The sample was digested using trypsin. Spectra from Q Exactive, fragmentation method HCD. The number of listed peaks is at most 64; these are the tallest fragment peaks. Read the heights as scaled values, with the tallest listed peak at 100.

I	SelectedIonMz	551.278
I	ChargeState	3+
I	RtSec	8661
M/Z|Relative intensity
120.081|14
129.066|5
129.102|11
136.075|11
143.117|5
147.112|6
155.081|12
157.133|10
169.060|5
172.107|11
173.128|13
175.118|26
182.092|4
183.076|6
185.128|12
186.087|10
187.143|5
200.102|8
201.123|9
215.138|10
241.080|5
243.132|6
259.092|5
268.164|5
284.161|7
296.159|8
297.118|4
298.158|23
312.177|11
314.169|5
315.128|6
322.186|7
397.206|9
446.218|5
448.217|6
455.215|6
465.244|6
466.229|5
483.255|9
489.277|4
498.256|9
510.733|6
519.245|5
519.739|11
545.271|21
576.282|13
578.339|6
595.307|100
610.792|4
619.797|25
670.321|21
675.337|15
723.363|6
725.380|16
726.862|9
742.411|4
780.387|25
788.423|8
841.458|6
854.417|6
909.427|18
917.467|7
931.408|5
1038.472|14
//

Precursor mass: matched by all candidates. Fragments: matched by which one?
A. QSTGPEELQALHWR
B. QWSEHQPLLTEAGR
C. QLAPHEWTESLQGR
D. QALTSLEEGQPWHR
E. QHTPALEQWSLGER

D.

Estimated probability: 0.99
Annotation: 157.133 is int(AL-CO) | 172.107 is a2 | 173.128 is int(SL-CO) | 175.118 is y1 | 182.092 is b2-H2O | 183.076 is b2-NH3 | 185.128 is int(AL) | 186.087 is int(GQ) | 187.143 is int(LT-CO) | 200.102 is b2 | 201.123 is int(SL) | 215.138 is int(LT) | 241.080 is int(EE-H2O) | 243.132 is int(LE) | 259.092 is int(EE) | 296.159 is b3-NH3 | 297.118 is int(EGQ-H2O) | 298.158 is y4²⁺ | 312.177 is y2 | 315.128 is int(EGQ) | 397.206 is b4-NH3 | 446.218 is y7-H2O²⁺ | 455.215 is y7²⁺ | 483.255 is b5-H2O | 498.256 is y3 | 510.733 is y8-H2O²⁺ | 519.739 is y8²⁺ | 545.271 is precursor-H2O³⁺ | 576.282 is y9²⁺ | 595.307 is y4 | 610.792 is y10-H2O²⁺ | 619.797 is y10²⁺ | 670.321 is y11²⁺ | 723.363 is y5 | 725.380 is b7-H2O | 726.862 is y12²⁺ | 780.387 is y6 | 854.417 is b8-H2O | 909.427 is y7 | 1038.472 is y8